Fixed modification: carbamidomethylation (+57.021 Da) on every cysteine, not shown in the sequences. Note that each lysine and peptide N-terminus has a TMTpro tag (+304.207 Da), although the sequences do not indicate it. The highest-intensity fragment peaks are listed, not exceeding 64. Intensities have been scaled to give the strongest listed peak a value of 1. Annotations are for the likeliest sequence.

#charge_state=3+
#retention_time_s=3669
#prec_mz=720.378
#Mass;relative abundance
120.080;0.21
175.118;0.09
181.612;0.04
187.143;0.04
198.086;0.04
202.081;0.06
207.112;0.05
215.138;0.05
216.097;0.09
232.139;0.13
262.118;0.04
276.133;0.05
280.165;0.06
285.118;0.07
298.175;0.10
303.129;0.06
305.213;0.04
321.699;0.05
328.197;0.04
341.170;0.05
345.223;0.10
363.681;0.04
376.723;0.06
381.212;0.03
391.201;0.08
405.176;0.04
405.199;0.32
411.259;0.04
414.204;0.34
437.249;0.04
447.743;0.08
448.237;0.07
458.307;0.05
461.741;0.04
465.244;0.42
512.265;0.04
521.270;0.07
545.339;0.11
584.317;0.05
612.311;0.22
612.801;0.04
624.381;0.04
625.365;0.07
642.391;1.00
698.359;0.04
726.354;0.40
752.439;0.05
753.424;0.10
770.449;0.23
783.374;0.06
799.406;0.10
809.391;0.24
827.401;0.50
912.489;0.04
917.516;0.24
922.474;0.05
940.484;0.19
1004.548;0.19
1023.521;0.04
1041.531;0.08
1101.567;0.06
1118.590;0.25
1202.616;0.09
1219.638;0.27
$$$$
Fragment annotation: y1 at 175.118 | y2 at 232.139 | y3 at 345.223 | y4 at 458.307 | y5 at 545.339 | y6 at 642.391 | y6++ at 321.699 | y7 at 770.449 | y8 at 917.516 | y9 at 1004.548 | y10 at 1118.590 | y11 at 1219.638 | b1 at 465.244 | b2 at 612.311 | b3 at 726.354 | b4 at 827.401 | b5 at 940.484 | b6 at 1041.531 | y3-NH3 at 328.197 | y6-H2O at 624.381 | y6-NH3 at 625.365 | y7-H2O at 752.439 | y7-NH3 at 753.424 | y7-H2O++ at 376.723 | y10-NH3 at 1101.567 | y11-NH3 at 1202.616 | b4-H2O at 809.391 | b5-H2O at 922.474 | b6-H2O at 1023.521 | a1 at 437.249 | a2 at 584.317 | a3 at 698.359 | a4 at 799.406 | a5 at 912.489 | int. TL-CO at 187.143 | int. NT-H2O at 198.086 | int. NS at 202.081 | int. TL at 215.138 | int. NT at 216.097 | int. FN at 262.118 | int. FQ at 276.133 | int. PSL-H2O at 280.165 | int. TNS-H2O at 285.118 | int. PSL at 298.175 | int. TNS at 303.129 | int. PSLL at 411.259 | immonium F at 120.080 | tag ion at 305.213
Suggested sequence: CFNTLTNSFQPSLLGR
Probability: 99%
Mods: only the fixed ones
Calculated monoisotopic mass: 2158.1166 Da
Explained intensity: 83%
Backbone bonds with an ion: 15 of 15
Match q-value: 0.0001
Protein match: Double-stranded RNA-specific adenosine deaminase (ADAR, P55265)
Residues: 851-866
Species: Homo sapiens
Precursor neutral mass: 2158.112 Da
Residues whose order the peaks leave open: none

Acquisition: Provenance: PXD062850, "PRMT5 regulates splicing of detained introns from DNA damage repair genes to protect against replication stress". The sample derives from Homo sapiens. Recorded for this sample: material: Merkel cell carcinoma cells. The proteins underwent trypsin digestion. Peptides were fragmented with HCD and the spectra were recorded on Orbitrap Eclipse.